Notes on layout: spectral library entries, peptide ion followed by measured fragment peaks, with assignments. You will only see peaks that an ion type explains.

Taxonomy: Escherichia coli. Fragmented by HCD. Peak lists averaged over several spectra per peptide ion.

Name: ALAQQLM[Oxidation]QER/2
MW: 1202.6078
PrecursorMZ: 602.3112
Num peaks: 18
101.07 25 immonium Q
102.06 11 immonium E
157.13 100 a2+
175.12 52 y1+
185.13 81 b2+
256.17 14 b3+
432.22 18 y3+
465.73 12 y7-H2O++
515.26 16 y4-CH4SO+
579.26 23 y4+
628.34 26 y5-CH4SO+
692.34 28 y5+
756.40 33 y6-CH4SO+
820.40 34 y6+
884.46 20 y7-CH4SO+
948.46 14 y7+
955.50 34 y8-CH4SO+
1019.49 19 y8+
Match probability: 0.99

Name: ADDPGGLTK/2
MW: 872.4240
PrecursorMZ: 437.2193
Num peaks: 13
70.07 65 immonium P
74.06 16 immonium T
84.08 55 immonium K-NH3
86.10 84 immonium L/I
88.04 16 immonium D
129.10 100 y1-H2O+
130.09 11 y1-NH3+
147.11 15 y1+
159.08 27 a2+
187.07 30 b2+
286.67 15 y6++
475.29 8 y5+
572.34 29 y6+
Match probability: 0.99